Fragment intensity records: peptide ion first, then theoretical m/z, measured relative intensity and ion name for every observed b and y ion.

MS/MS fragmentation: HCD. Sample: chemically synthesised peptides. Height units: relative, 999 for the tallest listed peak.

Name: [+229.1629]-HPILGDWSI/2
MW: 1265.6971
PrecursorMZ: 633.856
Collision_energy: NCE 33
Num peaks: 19
110.071 20 immonium H
132.102 100 y1
219.134 370 y2
345.729 160 b4²⁺
367.229 709 b1
374.239 90 b5²⁺
405.213 70 y3
431.753 879 b6²⁺
464.282 70 b2
524.792 170 b7²⁺
568.309 230 b8²⁺
577.366 490 b3
690.346 10 y6
690.450 290 b4
747.471 130 b5
862.498 999 b6
900.483 20 y8
1048.578 120 b7
1135.610 30 b8

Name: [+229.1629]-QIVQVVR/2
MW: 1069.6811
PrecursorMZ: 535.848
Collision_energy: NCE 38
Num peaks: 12
175.119 999 y1
274.187 70 y2
358.229 440 b1
373.256 50 y3
471.313 400 b2
501.314 70 y4
570.381 430 b3
600.383 150 y5
698.440 599 b4
713.467 230 y6
797.508 300 b5
896.577 110 b6

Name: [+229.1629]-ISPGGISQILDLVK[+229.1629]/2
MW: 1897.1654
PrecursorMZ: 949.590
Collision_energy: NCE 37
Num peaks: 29
343.254 889 b1
376.276 999 y1
430.286 979 b2
475.344 380 y2
527.339 10 b3
584.361 80 b4
588.428 929 y3
641.382 250 b5
686.424 20 y11²⁺
703.455 340 y4
734.950 80 y12²⁺
754.466 260 b6
778.466 40 y13²⁺
816.539 350 y5
841.498 120 b7
929.623 160 y6
969.557 280 b8
1057.682 70 y7
1082.641 160 b9
1144.714 200 y8
1195.725 90 b10
1257.798 30 y9
1310.752 400 b11
1314.819 40 y10
1371.841 60 y11
1423.836 110 b12
1468.894 270 y12
1522.904 100 b13
1555.926 180 y13

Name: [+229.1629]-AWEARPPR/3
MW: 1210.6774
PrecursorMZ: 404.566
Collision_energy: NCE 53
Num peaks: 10
175.119 999 y1
185.116 40 y3²⁺
272.172 390 y2
298.685 70 y5²⁺
301.207 869 b1
363.206 10 y6²⁺
369.224 460 y3
487.287 210 b2
616.329 90 b3
687.366 10 b4

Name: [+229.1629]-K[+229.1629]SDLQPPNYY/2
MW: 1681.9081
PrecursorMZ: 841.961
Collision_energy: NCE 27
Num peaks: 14
345.145 20 y2
515.818 230 b5²⁺
556.240 50 y4
564.345 150 b6²⁺
587.428 30 b1
612.871 30 b7²⁺
653.293 809 y5
669.893 210 b8²⁺
751.424 290 b9²⁺
789.487 130 b3
902.571 100 b4
1030.630 999 b5
1127.682 10 b6
1338.778 20 b8

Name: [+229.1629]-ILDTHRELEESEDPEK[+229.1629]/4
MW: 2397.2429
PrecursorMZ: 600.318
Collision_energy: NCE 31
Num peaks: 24
301.689 999 y3²⁺
343.254 30 b1
359.203 120 y4²⁺
376.276 380 y1
446.252 50 b9³⁺
456.338 20 b2
483.290 20 b6²⁺
489.266 100 b10³⁺
505.318 390 y2
518.277 90 b11³⁺
547.811 40 b7²⁺
561.291 50 b12³⁺
571.365 250 b3
599.634 200 b13³⁺
602.371 689 y3
604.353 100 b8²⁺
668.875 190 b9²⁺
672.413 20 b4
717.398 100 y4
733.396 320 b10²⁺
776.912 200 b11²⁺
841.433 320 b12²⁺
846.441 10 y5
898.947 979 b13²⁺

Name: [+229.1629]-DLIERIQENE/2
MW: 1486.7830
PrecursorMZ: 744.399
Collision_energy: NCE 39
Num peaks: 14
148.060 50 y1
262.103 30 y2
345.197 999 b1
428.758 60 b5²⁺
458.281 180 b2
549.329 30 b7²⁺
571.365 180 b3
613.851 40 b8²⁺
670.872 50 b9²⁺
700.408 90 b4
788.390 40 y6
917.432 20 y7
1030.516 20 y8
1143.600 80 y9

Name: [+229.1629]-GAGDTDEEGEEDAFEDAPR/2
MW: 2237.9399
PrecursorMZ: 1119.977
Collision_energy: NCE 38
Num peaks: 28
175.119 380 y1
272.172 240 y2
287.192 190 b1
343.209 999 y3
358.229 120 b2
415.250 80 b3
458.236 130 y4
530.277 500 b4
587.278 30 y5
631.325 70 b5
734.347 40 y6
746.352 440 b6
805.384 500 y7
875.394 190 b7
920.411 70 y8
1004.437 150 b8
1049.453 60 y9
1061.458 80 b9
1190.501 80 b10
1235.517 90 y11
1319.544 30 b11
1364.560 40 y12
1434.571 120 b12
1493.603 80 y13
1505.608 30 b13
1608.630 10 y14
1709.677 40 y15
1896.746 10 b16

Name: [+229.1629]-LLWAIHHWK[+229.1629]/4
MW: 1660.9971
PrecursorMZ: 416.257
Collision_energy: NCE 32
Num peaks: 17
279.496 10 y4³⁺
317.190 20 y5³⁺
340.870 10 y6³⁺
343.254 919 b1
350.211 549 y3²⁺
376.276 380 y1
418.740 500 y4²⁺
456.338 999 b2
475.282 130 y5²⁺
510.801 450 y6²⁺
562.355 819 y2
603.840 120 y7²⁺
642.418 180 b3
699.414 509 y3
713.455 100 b4
826.539 30 b5
836.473 30 y4

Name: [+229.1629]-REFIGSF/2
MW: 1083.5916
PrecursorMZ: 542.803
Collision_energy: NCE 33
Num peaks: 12
166.086 999 y1
253.118 589 y2
310.140 160 y3
386.271 290 b1
388.237 330 b4²⁺
416.748 460 b5²⁺
460.264 839 b6²⁺
515.314 110 b2
662.382 100 b3
775.466 80 b4
832.488 170 b5
919.520 100 b6

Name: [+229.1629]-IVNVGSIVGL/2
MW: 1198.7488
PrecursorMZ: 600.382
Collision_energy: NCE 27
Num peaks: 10
132.102 70 y1
189.123 180 y2
288.192 300 y3
556.366 70 b3
655.434 80 b4
712.456 100 b5
799.488 919 b6
912.572 999 b7
1011.640 110 b8
1068.661 60 b9

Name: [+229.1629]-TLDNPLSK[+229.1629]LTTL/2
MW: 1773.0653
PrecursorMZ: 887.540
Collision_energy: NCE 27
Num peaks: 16
331.218 130 b1
444.302 120 b2
559.329 999 b3
664.403 280 b8²⁺
673.372 220 b4
720.945 599 b9²⁺
771.469 729 b10²⁺
804.539 50 y5
821.993 669 b11²⁺
883.509 70 b6
891.571 70 y6
970.541 20 b7
1101.708 140 y8
1215.751 390 y9
1330.778 40 y10
1443.862 30 y11

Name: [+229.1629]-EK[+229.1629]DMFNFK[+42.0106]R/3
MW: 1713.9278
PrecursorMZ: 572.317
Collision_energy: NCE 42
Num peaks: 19
175.119 679 y1
345.224 80 y2
358.739 40 b2²⁺
359.213 150 b1
416.252 999 b3²⁺
481.773 240 b4²⁺
492.293 90 y3
555.307 220 b5²⁺
606.336 120 y4
612.328 549 b6²⁺
678.868 80 y8²⁺
685.863 110 b7²⁺
753.404 100 y5
770.915 100 b8²⁺
831.498 40 b3
884.445 380 y6
962.538 30 b4
999.472 50 y7
1223.649 20 b6